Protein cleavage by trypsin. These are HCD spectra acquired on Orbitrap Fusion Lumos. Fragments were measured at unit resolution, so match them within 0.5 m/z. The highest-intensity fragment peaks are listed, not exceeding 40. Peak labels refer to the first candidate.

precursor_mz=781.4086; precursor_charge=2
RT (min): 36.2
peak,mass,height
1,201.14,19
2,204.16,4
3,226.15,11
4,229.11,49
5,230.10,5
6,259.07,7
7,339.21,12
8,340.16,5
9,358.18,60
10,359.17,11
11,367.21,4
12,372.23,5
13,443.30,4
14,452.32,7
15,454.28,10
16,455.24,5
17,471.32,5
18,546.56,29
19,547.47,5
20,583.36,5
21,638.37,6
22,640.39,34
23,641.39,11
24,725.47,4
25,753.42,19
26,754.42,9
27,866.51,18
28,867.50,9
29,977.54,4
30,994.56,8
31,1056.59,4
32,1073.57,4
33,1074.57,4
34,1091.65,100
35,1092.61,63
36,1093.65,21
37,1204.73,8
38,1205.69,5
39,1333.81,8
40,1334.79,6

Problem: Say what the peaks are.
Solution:
m/z 201.14: a2
m/z 204.16: y2
m/z 229.11: b2
m/z 358.18: b3
m/z 359.17: b3 M+1
m/z 367.21: y3
m/z 443.30: a4
m/z 454.28: y4
m/z 471.32: b4
m/z 546.56: y10++
m/z 583.36: y5
m/z 640.39: y6
m/z 641.39: y6 M+1
m/z 753.42: y7
m/z 754.42: y7 M+1
m/z 866.51: y8
m/z 867.50: y8 M+1
m/z 977.54: y9-NH3
m/z 994.56: y9
m/z 1073.57: y10-H2O
m/z 1091.65: y10
m/z 1092.61: y10 M+1
m/z 1204.73: y11
m/z 1205.69: y11 M+1
m/z 1333.81: y12
m/z 1334.79: y12 M+1

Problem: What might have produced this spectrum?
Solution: VEELPQLIGESYGK, probability 99%

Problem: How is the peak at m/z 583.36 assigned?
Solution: It is y5 at m/z 583.36: the last 5 residues (ESYGK), charge 1+.

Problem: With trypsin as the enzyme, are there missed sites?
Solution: Count: 0.

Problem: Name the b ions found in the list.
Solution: b2, b3 and b4.